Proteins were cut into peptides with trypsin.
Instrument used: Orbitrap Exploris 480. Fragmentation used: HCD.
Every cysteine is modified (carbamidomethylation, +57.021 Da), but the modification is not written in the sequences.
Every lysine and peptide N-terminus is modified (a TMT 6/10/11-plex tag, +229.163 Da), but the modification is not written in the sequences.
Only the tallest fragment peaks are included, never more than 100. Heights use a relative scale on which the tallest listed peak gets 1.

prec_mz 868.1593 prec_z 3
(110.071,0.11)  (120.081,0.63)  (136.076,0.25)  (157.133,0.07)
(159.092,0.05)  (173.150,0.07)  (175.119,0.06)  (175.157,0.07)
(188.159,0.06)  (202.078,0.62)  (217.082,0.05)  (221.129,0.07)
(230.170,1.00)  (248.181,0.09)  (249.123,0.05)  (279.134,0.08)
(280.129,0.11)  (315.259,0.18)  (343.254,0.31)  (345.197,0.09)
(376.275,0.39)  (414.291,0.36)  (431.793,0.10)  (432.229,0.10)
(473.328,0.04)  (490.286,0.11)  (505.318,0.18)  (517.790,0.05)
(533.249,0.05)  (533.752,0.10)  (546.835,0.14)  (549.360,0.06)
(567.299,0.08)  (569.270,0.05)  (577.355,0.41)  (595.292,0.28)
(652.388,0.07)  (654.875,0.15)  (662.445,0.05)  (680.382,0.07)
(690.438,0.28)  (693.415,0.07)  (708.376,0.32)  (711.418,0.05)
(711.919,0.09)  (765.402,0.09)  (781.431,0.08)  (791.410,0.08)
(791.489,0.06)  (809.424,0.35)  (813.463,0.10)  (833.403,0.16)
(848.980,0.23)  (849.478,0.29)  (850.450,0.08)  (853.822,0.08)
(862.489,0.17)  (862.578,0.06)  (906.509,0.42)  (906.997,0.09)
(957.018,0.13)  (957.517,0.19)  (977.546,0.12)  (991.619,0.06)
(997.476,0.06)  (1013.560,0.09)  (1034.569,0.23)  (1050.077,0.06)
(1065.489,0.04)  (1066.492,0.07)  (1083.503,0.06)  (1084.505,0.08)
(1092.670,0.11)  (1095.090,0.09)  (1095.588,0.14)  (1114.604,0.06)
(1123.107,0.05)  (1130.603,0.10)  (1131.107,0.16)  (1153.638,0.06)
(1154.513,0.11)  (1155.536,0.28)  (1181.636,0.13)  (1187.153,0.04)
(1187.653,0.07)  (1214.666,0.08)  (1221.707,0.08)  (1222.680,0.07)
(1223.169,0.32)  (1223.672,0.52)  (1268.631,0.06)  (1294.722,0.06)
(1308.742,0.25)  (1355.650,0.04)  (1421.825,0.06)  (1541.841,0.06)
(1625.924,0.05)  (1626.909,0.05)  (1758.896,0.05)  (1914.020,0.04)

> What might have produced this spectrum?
{"LAYITDAGFISETEKEK": 0.99}

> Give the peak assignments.
376.275 is y1; 505.318 is y2; 862.578 is y3; 431.793 is y3++; 991.619 is y4; 1092.670 is y5; 546.835 is y5++; 1221.707 is y6; 1308.742 is y7; 654.875 is y7++; 1421.825 is y8; 711.418 is y8++; 1625.924 is y10; 813.463 is y10++; 848.980 is y11++; 957.018 is y13++; 1013.560 is y14++; 1095.090 is y15++; 1130.603 is y16++; 343.254 is b1; 414.291 is b2; 577.355 is b3; 690.438 is b4; 791.489 is b5; 906.509 is b6; 977.546 is b7; 1034.569 is b8; 1181.636 is b9; 1294.722 is b10; 315.259 is a1; 549.360 is a3; 662.445 is a4; 1153.638 is a9; 862.489 is precursor-NH3+++; 217.082 is internal TD; 120.081 is immonium F; 136.076 is immonium Y; 230.170 is cleaved tag; 849.478 is y11++ isotope; 957.517 is y13++ isotope; 1095.588 is y15++ isotope; 1131.107 is y16++ isotope